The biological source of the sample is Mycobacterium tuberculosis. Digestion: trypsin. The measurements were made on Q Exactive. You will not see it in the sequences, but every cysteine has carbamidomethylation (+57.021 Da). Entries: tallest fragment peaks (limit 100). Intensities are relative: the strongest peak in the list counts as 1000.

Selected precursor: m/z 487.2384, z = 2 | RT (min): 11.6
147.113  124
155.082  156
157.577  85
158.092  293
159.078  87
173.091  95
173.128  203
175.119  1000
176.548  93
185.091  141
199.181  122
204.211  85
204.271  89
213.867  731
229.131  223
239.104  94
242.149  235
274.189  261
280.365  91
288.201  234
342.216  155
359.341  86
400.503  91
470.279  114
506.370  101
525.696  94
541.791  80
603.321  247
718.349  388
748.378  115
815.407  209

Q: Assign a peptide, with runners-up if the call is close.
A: SAPDNSQVR, probability 99%

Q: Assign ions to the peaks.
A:
y1: 175.119
y6: 718.349
y1-NH3: 158.092
y2: 274.189
y5: 603.321
y7: 815.407
b2: 159.078

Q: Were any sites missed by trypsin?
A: None.